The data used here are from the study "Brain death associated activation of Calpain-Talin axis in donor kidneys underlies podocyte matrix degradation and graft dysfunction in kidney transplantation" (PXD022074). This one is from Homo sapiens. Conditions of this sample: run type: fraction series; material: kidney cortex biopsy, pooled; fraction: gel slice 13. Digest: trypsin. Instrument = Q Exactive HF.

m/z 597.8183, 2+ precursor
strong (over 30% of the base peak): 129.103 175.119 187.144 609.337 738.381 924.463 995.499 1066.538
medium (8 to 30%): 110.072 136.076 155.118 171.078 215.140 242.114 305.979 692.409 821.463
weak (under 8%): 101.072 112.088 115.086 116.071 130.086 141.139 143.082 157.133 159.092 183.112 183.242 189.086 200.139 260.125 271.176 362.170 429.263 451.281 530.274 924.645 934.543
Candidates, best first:
1. KAAWEAYLSR, probability 0.99
Elemental formula: C55H83N15O15
Calculated mass: 1193.6193 Da
Backbone bonds with an ion: 6 of 9
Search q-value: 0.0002
Source protein: Uridine 5'-monophosphate synthase (UMPS, P11172)
Matched peaks:
* 175.119 = y1
* 609.337 = y5
* 738.381 = y6
* 924.463 = y7
* 995.499 = y8
* 1066.538 = y9
* 200.139 = b2
* 271.176 = b3
* 183.112 = b2-NH3
* 115.086 = int AA-CO
* 143.082 = int AA
* 112.088 = immonium R-NH3
* 136.076 = immonium Y
* 159.092 = immonium W